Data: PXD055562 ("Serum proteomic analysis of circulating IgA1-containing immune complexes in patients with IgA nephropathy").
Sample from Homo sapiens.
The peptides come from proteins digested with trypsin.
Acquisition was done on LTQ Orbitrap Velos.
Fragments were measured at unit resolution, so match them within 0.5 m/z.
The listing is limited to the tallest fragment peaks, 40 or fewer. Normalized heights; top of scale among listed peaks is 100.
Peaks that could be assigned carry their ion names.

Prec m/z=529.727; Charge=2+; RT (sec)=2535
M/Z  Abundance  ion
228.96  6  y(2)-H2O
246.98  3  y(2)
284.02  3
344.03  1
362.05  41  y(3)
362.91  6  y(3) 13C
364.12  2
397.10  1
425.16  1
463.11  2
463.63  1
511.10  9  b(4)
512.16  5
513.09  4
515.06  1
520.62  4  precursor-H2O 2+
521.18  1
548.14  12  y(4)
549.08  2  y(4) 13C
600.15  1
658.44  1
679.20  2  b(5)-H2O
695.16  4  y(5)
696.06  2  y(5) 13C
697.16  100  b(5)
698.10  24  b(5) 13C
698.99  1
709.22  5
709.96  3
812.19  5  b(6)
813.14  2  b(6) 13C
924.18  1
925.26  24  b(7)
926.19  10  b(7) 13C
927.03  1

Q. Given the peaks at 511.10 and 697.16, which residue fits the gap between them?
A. The observed gap, 186.06, agrees with the residue mass of tryptophan (W), 186.08.

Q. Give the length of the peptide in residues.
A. 8 residues in total.

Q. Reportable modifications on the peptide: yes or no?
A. No, nothing to report.

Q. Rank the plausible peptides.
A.
1. FSEFWDLD (confident, 99%)

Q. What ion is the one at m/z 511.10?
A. The identity of the m/z 511.10 peak is b(4): the first 4 residues (FSEF), charge 1+.

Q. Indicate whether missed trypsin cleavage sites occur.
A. Zero missed sites.

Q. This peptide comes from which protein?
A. Apolipoprotein C-III (APOC3, P02656), residues 81 to 88.